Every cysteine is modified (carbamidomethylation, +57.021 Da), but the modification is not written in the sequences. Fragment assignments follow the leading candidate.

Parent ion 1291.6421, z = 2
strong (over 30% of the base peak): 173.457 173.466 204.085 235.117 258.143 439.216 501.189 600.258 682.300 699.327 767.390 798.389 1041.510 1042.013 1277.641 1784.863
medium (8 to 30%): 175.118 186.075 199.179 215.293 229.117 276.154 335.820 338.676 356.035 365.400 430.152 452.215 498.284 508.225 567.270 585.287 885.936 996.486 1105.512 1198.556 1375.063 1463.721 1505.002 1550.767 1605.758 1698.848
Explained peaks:
  276.154 y2
  439.216 y3
  567.270 y4
  767.390 y6
  1277.641 y10
  1463.721 y11
  1550.767 y12
  1784.863 y14
  699.327 b7
  798.389 b8
  258.143 y2-H2O
  682.300 b7-NH3
  430.152 int(NGEE)
  508.225 int(PHSW)
Proposed peptide: VVNGEEAVPHSWPWQVSLQYEK (0.90)
Modifications: none
Formula: C119H172N30O35
Share of listed intensity explained: 41%
Neutral mass: 2581.270 Da

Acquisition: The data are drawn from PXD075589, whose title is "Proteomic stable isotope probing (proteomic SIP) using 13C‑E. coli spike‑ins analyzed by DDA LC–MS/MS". Sample details: organism: mouse gut microbiome with Escherichia coli spike-in; material: feces peptides spiked with E. coli peptides; treatment: 13C-labeled E. coli peptide spike-in; dose: 50 atom% 13C. The protease used was trypsin. Mass spectrometer Orbitrap Fusion, fragmentation HCD.